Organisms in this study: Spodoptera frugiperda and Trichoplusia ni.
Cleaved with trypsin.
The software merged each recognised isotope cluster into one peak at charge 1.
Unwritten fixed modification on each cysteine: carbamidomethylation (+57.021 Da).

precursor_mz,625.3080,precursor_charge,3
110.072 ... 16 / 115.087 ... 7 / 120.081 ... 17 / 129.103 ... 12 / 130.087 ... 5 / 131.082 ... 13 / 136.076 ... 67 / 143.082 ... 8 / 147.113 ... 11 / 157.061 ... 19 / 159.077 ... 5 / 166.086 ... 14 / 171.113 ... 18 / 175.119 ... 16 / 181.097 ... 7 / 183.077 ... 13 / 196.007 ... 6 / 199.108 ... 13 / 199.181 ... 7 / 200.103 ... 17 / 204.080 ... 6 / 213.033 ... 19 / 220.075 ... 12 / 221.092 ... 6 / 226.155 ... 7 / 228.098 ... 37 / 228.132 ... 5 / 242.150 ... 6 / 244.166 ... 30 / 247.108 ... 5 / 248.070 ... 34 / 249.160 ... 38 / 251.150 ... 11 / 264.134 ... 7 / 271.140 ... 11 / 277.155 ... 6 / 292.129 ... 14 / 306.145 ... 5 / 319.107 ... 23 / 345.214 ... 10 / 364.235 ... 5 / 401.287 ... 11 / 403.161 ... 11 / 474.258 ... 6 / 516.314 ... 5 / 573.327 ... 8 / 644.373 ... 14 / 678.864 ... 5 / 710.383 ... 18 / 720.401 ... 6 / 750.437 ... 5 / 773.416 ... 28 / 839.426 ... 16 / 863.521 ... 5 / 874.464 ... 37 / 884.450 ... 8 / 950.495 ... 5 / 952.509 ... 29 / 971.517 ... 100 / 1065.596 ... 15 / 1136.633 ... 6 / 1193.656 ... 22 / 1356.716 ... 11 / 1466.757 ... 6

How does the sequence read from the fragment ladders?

Taking the precursor at m/z 625.3080 with its charge of 3+, we get a neutral mass of 1872.902 Da.

The y series is read from the C-terminus and starts from water plus a proton (19.018):
y1 147.113: +128.095 = K
y2 244.166: +97.053 = P
y3 345.214: +101.048 = T
y4 474.258: +129.044 = E
y5 573.327: +99.069 = V
y6 710.383: +137.056 = H
y7 839.426: +129.043 = E
y8 952.509: +113.083 = L/I
y9 1065.596: +113.087 = L/I
y10 1136.633: +71.037 = A
y11 1193.656: +57.023 = G
y12 1356.716: +163.060 = Y
Mass difference, last y ion to MH+: 517.19 = an unread stretch

b ladder from the N-terminus, baseline proton = 1.007:
b2 248.070: +247.063 = a gap consistent with C(+57.02) + S
b3 319.107: +71.037 = A

Across the two ladders, b 319.107 to the complement of y 1356.716: 199.09 = a gap consistent with A + Q

Combined: (247.063 Da)A(199.09 Da)YGALLEHVETPK. These steps give only the mass of each gap. L = Leu or Ile.

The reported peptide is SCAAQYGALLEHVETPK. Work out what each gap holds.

- SC(+57.02): calculated 247.063, observed 247.063
- AQ: calculated 199.096, observed 199.09
Total: 1872.904 Da calculated, 1872.902 Da from the precursor.

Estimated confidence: near certain
Annotation: imm H (110.07), y1-H2O (129.10), y1-NH3 (130.09), imm Y (136.08), y1 (147.11), a2 (220.08), y2-H2O (226.16), GAL internal (242.15), y2 (244.17), b2 (248.07), AAQ internal (271.14), YGA internal (292.13), b3 (319.11), y3 (345.21), y4 (474.26), y5 (573.33), y12²⁺ (678.86), y6 (710.38), y7 (839.43), y8 (952.51), y9 (1065.60), y10 (1136.63), y11 (1193.66), y12 (1356.72), y13-H2O (1466.76)